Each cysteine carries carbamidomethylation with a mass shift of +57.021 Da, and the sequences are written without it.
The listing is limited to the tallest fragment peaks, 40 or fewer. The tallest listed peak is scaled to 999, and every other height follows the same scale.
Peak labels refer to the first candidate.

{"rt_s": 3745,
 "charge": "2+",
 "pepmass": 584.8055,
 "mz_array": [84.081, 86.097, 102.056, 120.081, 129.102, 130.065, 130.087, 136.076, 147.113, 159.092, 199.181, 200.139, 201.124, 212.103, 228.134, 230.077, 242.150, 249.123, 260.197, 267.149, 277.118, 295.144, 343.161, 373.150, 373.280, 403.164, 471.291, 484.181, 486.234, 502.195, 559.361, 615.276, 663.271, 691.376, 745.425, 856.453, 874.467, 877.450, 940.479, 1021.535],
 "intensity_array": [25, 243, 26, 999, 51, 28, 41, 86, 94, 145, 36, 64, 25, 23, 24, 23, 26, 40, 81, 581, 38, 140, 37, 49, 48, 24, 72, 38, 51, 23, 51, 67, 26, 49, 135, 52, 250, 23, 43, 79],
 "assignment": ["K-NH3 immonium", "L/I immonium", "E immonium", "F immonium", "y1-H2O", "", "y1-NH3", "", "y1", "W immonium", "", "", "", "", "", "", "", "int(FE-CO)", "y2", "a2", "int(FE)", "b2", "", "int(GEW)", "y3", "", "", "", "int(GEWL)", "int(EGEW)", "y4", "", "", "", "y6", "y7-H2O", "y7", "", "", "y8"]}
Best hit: FFEGEWLIK (prob. 0.99)
Mods: none
Molecular formula: C59H81N11O14
Bonds covered: 7 of 8
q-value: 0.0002
Order not shown by the fragments: G4-E5

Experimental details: The sample under study is from Psylliodes chrysocephalus. Recorded for this sample: material: whole body, adult females (pool of 4). Digestion enzyme: trypsin. The spectra come from Q Exactive, and fragmentation was by HCD.